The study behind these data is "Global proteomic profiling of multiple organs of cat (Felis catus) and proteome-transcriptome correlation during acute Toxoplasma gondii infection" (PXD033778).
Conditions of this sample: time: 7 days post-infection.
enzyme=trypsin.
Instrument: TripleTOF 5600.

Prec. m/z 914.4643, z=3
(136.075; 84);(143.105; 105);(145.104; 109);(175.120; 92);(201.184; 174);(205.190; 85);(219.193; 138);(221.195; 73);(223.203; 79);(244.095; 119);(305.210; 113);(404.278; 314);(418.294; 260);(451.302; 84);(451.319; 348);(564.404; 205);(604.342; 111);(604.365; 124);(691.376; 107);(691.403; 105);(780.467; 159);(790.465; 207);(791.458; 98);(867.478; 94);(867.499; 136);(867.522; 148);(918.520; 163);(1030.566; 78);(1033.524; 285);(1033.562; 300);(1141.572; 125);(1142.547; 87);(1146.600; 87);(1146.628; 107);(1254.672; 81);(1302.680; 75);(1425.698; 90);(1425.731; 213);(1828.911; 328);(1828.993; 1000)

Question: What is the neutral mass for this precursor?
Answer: 2740.371 Da = 3 × (m/z − 1.00728).

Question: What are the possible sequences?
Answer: [iTRAQ8plex]-LGESVQDLSSFDEYSSELK[iTRAQ8plex]
Estimated confidence: high

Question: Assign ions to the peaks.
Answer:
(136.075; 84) imm Y;(143.105; 105) unknown;(145.104; 109) unknown;(175.120; 92) unknown;(201.184; 174) unknown;(205.190; 85) unknown;(219.193; 138) unknown;(221.195; 73) unknown;(223.203; 79) unknown;(244.095; 119) unknown;(305.210; 113) unknown;(404.278; 314) unknown;(418.294; 260) b1;(451.302; 84) unknown;(451.319; 348) y1;(564.404; 205) y2;(604.342; 111) unknown;(604.365; 124) b3;(691.376; 107) unknown;(691.403; 105) b4;(780.467; 159) y4;(790.465; 207) b5;(791.458; 98) unknown;(867.478; 94) unknown;(867.499; 136) y5;(867.522; 148) unknown;(918.520; 163) b6;(1030.566; 78) y6;(1033.524; 285) unknown;(1033.562; 300) b7;(1141.572; 125) unknown;(1142.547; 87) unknown;(1146.600; 87) unknown;(1146.628; 107) b8;(1254.672; 81) unknown;(1302.680; 75) b10-H2O;(1425.698; 90) unknown;(1425.731; 213) unknown;(1828.911; 328) unknown;(1828.993; 1000) unknown

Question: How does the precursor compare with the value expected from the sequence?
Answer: Theoretical m/z 914.4708; mass error -7.1 ppm.

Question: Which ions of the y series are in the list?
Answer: y1, y2, y4, y5 and y6.

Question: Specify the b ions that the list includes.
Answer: b1, b3, b4, b5, b6, b7 and b8.

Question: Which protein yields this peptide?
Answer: V-type proton ATPase subunit H (ATP6V1H, A0ABI7XEG8), residues 342 to 360.